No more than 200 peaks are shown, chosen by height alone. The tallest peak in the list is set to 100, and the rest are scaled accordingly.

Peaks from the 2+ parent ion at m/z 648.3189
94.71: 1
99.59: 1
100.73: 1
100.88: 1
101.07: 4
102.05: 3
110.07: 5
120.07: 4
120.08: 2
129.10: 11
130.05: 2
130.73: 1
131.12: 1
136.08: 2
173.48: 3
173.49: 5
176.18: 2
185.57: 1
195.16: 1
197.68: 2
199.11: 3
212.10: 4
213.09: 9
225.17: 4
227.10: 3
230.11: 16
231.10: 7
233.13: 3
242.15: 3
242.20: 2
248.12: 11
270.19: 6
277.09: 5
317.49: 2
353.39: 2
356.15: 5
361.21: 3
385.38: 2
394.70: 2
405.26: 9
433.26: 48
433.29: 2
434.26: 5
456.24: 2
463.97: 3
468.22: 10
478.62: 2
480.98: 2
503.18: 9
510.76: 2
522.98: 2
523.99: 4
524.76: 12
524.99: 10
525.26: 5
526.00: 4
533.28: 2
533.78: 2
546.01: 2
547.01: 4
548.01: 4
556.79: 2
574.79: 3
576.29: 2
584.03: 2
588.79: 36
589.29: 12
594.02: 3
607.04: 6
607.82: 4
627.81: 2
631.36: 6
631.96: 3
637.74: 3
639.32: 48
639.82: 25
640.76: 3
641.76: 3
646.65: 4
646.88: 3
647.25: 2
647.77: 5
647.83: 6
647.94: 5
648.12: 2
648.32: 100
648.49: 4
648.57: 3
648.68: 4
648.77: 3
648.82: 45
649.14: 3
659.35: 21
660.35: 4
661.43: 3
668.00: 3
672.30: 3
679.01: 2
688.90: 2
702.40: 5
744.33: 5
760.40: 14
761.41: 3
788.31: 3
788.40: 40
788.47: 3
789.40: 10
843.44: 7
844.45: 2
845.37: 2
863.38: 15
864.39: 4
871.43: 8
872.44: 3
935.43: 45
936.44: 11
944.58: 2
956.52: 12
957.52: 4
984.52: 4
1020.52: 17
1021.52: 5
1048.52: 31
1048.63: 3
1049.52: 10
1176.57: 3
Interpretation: RIYPEEM[Oxidation]IQT
Probability: 0.99
Modified residues: oxidation on M7
Elemental formula: C56H90N14O19S
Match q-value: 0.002
Observed mass: 1294.623 Da
Order taken from the database: R1-I2, P4-E5
Marked peaks: 120.07 (y1) | 248.12 (y2) | 361.21 (y3) | 863.38 (y7) | 270.19 (b2) | 433.26 (b3) | 659.35 (b5) | 788.40 (b6) | 394.70 (b6 2+) | 935.43 (b7) | 468.22 (b7 2+) | 1048.52 (b8) | 524.76 (b8 2+) | 1176.57 (b9) | 588.79 (b9 2+) | 102.05 (y1-H2O) | 230.11 (y2-H2O) | 231.10 (y2-NH3) | 845.37 (y7-H2O) | 871.43 (b7-CH4SO) | 984.52 (b8-CH4SO) | 242.20 (a2) | 405.26 (a3) | 631.36 (a5) | 760.40 (a6) | 1020.52 (a8) | 639.32 (precursor-H2O 2+) | 648.32 (precursor 2+) | 199.11 (internal PE-CO) | 227.10 (internal PE) | 242.15 (internal IQ) | 277.09 (internal EM[Oxidation]) | 356.15 (internal PEE) | 503.18 (internal PEEM[Oxidation]) | 744.33 (internal PEEM[Oxidation]IQ) | 101.07 (immonium Q) | 136.08 (immonium Y) | 434.26 (b3 iso1) | 525.26 (b8 2+ iso1) | 589.29 (b9 2+ iso1) | 639.82 (precursor-H2O 2+ iso1) | 660.35 (b5 iso1) | 761.41 (a6 iso1) | 789.40 (b6 iso1) | 864.39 (y7 iso1) | 872.44 (b7-CH4SO iso1) | 936.44 (b7 iso1) | 1021.52 (a8 iso1) | 1049.52 (b8 iso1)

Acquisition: Species of origin: Homo sapiens. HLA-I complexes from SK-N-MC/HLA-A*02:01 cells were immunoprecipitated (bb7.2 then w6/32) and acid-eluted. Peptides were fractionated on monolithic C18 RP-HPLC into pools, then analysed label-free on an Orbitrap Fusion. The sample: run type: fraction series; strain: SK-N-MC expressing HLA-A*02:01; material: cells; health: Ewing sarcoma; treatment: interferon gamma; dose: 100 IU/mL; time: 24 h; extract: HLA class I peptides (bb7.2 immunoprecipitation); fraction: 9. Enzyme field: none; sample not digested. Setup: Orbitrap Fusion, HCD.